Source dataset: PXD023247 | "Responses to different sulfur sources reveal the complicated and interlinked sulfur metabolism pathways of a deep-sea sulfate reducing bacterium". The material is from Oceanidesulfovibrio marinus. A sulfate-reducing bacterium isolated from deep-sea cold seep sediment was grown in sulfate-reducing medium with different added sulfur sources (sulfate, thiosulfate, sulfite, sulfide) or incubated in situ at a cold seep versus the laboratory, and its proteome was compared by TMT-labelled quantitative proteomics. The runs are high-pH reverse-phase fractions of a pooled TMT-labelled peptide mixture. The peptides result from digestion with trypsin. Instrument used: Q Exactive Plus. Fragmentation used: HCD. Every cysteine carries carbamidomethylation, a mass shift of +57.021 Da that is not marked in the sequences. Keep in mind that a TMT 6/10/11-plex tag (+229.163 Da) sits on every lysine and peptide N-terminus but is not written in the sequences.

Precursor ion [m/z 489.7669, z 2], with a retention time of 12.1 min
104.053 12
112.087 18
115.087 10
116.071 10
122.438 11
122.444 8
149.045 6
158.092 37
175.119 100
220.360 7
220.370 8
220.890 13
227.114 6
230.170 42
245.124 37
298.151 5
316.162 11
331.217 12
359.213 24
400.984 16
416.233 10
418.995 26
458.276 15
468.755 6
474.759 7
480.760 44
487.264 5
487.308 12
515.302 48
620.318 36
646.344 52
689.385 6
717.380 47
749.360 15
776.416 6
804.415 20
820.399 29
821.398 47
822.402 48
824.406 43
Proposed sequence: EGVMASR (confidence 99%)
Monoisotopic mass: 977.5167 Da | Share of listed intensity explained: 63% | Bonds covered: 6 of 6 | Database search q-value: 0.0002 | Residues the ladder does not order: none
Fragment assignments:
ion	m/z
imm(M)	104.053
imm(R-NH3)	112.087
y1-NH3	158.092
y1	175.119
intact tag	230.170
y2-NH3	245.124
y3-NH3	316.162
a1	331.217
b1	359.213
b2	416.233
precursor-H2O^2	480.760
a3	487.308
b3	515.302
y6	620.318
b4	646.344
a5	689.385
b5	717.380
a6	776.416
b6	804.415